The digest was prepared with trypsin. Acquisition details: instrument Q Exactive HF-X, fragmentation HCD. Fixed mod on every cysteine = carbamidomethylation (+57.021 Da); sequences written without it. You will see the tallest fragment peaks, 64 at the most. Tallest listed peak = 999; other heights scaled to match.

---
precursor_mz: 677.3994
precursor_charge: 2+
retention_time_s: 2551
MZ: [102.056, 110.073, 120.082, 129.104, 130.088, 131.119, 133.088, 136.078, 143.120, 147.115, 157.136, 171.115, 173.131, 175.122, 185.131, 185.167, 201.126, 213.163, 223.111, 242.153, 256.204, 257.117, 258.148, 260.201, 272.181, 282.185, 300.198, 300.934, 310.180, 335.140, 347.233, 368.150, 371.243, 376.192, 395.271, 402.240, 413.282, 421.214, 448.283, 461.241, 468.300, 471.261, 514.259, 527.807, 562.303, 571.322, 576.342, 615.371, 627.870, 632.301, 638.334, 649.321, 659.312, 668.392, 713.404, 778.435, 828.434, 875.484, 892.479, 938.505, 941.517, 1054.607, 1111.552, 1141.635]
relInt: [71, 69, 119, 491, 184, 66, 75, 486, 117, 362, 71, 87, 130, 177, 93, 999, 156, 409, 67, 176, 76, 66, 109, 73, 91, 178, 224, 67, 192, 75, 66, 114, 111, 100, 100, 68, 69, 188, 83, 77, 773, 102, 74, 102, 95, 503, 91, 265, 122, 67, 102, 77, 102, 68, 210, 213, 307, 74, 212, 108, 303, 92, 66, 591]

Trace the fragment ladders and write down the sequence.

The precursor is at m/z 677.3994, its charge is 2+, and its neutral mass is 1352.784 Da.

We read the y series from the C-terminus, starting from water plus a proton (19.018):
y1 147.115: +128.097 = K
y2 260.201: +113.086 = L/I
y3 347.233: +87.032 = S
y4 448.283: +101.050 = T
y5 576.342: +128.059 = Q
y6 713.404: +137.062 = H
y7 828.434: +115.030 = D
y8 941.517: +113.083 = L/I
y9 1054.607: +113.090 = L/I
y10 1141.635: +87.028 = S
From the last y ion to the intact peptide (MH+): 212.16 = a gap that may be L/I + V (this step gives no order)

b ladder, starting at 1.007 for a proton, read from the N-terminus:
b2 213.163: +212.156 = a gap that may be L/I + V (this step gives no order)
b3 300.198: +87.035 = S
b4 413.282: +113.084 = L/I

That gives [212.156 Da]SLLDHQTSLK; these steps do not settle the rest. Read L as L or I.

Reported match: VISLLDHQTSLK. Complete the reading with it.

VI accounts for the 212.156 gap (calc. 212.152).
Whole peptide: calculated 1352.766 Da, measured 1352.784.

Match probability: 99%
Peak identities:
ion	m/z
y1	147.115
y2	260.201
y3	347.233
y4	448.283
y5	576.342
y6	713.404
y7	828.434
y8	941.517
y8++	471.261
y9	1054.607
y9++	527.807
y10	1141.635
y10++	571.322
y11++	627.870
b2	213.163
b3	300.198
b4	413.282
y1-H2O	129.104
y1-NH3	130.088
b3-H2O	282.185
b4-H2O	395.271
a2	185.167
prec-H2O++	668.392
int. IS-CO	173.131
int. IS	201.126
immonium H	110.073